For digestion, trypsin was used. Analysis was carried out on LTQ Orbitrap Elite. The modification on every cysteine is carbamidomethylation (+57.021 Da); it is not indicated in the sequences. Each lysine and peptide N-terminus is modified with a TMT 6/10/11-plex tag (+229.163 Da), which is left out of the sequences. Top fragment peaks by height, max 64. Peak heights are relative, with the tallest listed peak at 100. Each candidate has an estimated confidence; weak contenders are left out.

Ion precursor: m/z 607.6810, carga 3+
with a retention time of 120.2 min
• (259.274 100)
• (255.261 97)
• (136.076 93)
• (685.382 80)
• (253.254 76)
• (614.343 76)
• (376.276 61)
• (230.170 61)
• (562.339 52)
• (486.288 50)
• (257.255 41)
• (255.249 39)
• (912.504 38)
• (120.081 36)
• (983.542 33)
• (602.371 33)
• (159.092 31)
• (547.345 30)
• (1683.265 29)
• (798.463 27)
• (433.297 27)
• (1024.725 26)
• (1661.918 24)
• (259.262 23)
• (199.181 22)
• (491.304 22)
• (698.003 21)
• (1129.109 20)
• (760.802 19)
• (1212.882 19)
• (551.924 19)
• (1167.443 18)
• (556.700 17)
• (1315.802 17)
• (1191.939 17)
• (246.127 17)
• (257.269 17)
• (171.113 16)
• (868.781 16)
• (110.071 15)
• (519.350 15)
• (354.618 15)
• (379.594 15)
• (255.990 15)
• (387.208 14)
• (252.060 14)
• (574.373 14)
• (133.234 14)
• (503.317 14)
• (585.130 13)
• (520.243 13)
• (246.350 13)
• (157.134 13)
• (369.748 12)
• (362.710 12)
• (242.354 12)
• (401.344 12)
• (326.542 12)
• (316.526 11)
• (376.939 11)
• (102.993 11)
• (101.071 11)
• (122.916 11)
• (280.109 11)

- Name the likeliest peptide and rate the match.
  1. AGQQALNAYLADK [firm, 99%]

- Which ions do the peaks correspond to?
  imm. Q at 101.071, imm. Y at 136.076, whole tag at 230.170, y1 at 376.276, b3 at 486.288, y2 at 491.304, y3 at 562.339, b4 at 614.343, b5 at 685.382, b6 at 798.463, b7 at 912.504, b8 at 983.542

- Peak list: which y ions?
  y1, y2 and y3.

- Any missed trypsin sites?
  It has none.

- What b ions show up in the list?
  b3, b4, b5, b6, b7 and b8.